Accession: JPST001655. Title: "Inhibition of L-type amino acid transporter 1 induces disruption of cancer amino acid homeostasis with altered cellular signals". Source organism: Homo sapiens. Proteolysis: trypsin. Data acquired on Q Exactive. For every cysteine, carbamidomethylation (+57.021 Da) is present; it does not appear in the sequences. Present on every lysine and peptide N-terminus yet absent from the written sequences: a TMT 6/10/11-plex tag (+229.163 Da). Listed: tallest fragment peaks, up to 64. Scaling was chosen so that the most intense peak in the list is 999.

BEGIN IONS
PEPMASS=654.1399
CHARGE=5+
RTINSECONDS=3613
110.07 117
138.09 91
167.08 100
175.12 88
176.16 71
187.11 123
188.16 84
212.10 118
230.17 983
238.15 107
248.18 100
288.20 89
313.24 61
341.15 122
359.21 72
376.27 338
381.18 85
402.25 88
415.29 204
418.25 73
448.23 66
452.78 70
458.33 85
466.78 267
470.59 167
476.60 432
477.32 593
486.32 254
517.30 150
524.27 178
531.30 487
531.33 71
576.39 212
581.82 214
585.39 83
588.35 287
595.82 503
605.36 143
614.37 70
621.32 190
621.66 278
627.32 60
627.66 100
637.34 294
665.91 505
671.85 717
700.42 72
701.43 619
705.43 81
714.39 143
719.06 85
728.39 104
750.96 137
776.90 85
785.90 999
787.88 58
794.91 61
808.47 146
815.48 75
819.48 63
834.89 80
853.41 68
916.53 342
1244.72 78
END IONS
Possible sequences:
- ESKEEET(+79.97)S(+79.97)IDVAGKPNEVTK (prob. 99%)
Calculated mass: 3265.6543 Da; Precursor mass error: +2.7 ppm; Share of listed intensity explained: 49%; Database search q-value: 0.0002
Explained peaks:
230.17,whole tag
701.43,y_9^2
477.32,y_2
665.91,y_8^2
595.82,b_6^2
531.30,b_5^2
916.53,y_6
376.27,y_1
637.34,b_7-98^2
466.78,b_4^2
486.32,internal AGK
576.39,y_3
808.47,y_11^2
750.96,y_10^2
341.15,internal PNE
402.25,b_3^2
585.39,internal VAGK
705.43,y_4
834.89,b_10-98^2
418.25,a_2
359.21,b_1
819.48,y_5